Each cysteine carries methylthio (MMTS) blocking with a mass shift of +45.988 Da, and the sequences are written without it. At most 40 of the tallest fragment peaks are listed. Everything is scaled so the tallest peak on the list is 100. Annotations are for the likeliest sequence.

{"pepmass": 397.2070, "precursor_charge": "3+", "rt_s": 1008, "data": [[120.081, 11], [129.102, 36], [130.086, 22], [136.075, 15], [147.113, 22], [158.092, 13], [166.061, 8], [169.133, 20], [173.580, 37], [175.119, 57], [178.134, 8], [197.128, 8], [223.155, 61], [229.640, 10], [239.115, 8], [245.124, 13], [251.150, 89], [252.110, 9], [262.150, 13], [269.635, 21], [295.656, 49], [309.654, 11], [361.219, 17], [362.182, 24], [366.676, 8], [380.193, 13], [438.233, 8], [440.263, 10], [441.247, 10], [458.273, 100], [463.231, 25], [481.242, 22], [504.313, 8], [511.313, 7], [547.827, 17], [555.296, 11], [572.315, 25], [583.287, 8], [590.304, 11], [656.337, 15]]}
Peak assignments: [(458.27, "y4"), (251.15, "b2"), (223.16, "a2"), (175.12, "y1"), (463.23, "b4-H2O"), (572.32, "y5"), (362.18, "b3-H2O"), (481.24, "b4"), (169.13, "internal-PV-CO"), (361.22, "y3"), (262.15, "y2"), (158.09, "y1-NH3"), (380.19, "b3"), (245.12, "y2-NH3"), (309.65, "b5 2+"), (555.30, "y5-NH3"), (229.64, "y4 2+"), (440.26, "y4-H2O"), (441.25, "y4-NH3"), (252.11, "internal-HN"), (366.68, "b6 2+"), (239.12, "internal-TH"), (197.13, "internal-PV")]
Leading candidate: HLETHNPVSR
Probability correct: 99%
Competing matches: none
Calculated mass: 1188.6000 Da
Precursor mass error: -0.7 ppm
Matched intensity: 65%
Backbone bonds with an ion: 8 of 9
Neutral mass: 1188.599 Da
Order not fixed by the main ion series: H1-L2

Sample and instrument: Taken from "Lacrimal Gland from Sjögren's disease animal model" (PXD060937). The sample material stems from Mus musculus. The sample: material: lacrimal gland; strain: NOR/LtJ (NOD-derived); health: Sjögren's disease model (dry eye); time: 38 weeks of age; extract: urea lysate, S-Trap tryptic digest. The peptides result from digestion with trypsin. Spectra from Orbitrap Fusion ETD, fragmentation method HCD.